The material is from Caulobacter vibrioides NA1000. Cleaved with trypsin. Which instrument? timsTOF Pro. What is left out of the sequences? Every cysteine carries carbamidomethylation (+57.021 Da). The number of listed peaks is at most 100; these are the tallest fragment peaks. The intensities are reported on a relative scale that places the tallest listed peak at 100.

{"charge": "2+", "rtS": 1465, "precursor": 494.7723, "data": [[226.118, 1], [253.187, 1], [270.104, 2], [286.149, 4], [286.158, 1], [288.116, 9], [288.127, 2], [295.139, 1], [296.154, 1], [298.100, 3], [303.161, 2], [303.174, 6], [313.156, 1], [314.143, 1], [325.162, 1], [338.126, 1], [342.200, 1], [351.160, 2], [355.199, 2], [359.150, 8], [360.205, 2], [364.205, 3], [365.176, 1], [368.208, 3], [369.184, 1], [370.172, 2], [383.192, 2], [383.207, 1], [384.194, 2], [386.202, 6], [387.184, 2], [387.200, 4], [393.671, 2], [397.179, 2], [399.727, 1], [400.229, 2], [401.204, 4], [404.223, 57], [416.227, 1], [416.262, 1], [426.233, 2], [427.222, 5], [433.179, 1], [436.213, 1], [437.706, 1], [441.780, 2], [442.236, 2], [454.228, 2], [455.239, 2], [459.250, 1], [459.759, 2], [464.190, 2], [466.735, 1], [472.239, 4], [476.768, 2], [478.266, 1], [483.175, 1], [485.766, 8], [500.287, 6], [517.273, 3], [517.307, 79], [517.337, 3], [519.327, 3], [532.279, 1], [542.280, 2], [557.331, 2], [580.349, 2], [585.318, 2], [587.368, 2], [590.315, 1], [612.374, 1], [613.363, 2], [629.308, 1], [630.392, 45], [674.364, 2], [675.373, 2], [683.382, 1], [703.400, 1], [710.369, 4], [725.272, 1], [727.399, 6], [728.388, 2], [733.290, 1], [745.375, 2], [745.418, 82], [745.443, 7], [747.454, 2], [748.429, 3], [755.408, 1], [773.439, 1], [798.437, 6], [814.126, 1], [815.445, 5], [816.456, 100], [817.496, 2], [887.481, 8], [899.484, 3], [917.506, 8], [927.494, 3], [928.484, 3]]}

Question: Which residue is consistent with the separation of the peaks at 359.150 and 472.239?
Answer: A residue mass of 113.084, that of leucine or isoleucine (L/I), matches the observed gap of 113.089.

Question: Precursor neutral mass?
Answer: M = (m/z − 1.00728) × 2 = 987.530 Da.

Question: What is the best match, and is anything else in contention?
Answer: ATADLLTQR
Est. probability: 0.99

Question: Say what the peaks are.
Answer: 303.17 is y2 | 404.22 is y3 | 517.31 is y4 | 630.39 is y5 | 745.42 is y6 | 816.46 is y7 | 917.51 is y8 | 459.25 is y8²⁺ | 359.15 is b4 | 472.24 is b5 | 585.32 is b6 | 286.15 is y2-NH3 | 387.20 is y3-NH3 | 500.29 is y4-NH3 | 612.37 is y5-H2O | 613.36 is y5-NH3 | 727.40 is y6-H2O | 728.39 is y6-NH3 | 364.21 is y6-H2O²⁺ | 798.44 is y7-H2O | 399.73 is y7-H2O²⁺ | 899.48 is y8-H2O | 226.12 is b3-H2O | 454.23 is b5-H2O | 557.33 is a6 | 485.77 is prec-H2O²⁺ | 288.12 is TAD internal | 342.20 is DLL internal | 401.20 is TADL internal

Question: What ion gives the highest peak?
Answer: At m/z 816.456: y7, corresponding to the last 7 residues (ADLLTQR), charge 1+.

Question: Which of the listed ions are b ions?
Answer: b4, b5 and b6.